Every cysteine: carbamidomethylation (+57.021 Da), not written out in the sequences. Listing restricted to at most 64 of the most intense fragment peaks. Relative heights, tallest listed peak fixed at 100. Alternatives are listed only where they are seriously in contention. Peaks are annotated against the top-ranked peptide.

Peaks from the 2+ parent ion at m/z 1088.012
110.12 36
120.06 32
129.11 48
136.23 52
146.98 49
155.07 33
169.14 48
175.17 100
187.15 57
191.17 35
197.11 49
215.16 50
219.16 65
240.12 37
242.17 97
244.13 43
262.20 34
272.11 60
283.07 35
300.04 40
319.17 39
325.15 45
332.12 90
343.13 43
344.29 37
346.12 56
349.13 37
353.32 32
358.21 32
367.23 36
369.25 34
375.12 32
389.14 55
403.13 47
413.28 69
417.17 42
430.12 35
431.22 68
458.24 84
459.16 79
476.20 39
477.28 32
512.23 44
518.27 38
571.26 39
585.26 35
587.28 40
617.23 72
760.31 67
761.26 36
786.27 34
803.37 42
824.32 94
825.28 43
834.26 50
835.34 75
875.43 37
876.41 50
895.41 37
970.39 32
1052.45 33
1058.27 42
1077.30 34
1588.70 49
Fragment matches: 175.17 y1 | 403.13 y3 | 518.27 y4 | 617.23 y5 | 895.41 y7 | 1058.27 y8 | 219.16 b2 | 332.12 b3 | 389.14 b4 | 585.26 b6 | 970.39 b10 | 191.17 a2 | 120.06 Imm-F | 136.23 Imm-Y
Interpretation: M[+15.9949]AIGPVVDNGFYYDVDLDR [almost certain]
Mods: oxidation on M1
Matched intensity: 24%
Backbone bonds with an ion: 11 of 18
Observed mass: 2174.009 Da
Order taken from the database: M1-A2, P5-V6, V7-G10, Y13-D14, L17-D18

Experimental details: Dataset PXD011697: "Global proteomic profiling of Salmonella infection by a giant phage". The sample was taken from Salmonella phage SPN3US. Conditions of this sample: material: cells; medium: M9CA medium with glucose. Digest: trypsin. Data were collected on Orbitrap Fusion Lumos. Fragment m/z values are accurate only to about 0.5.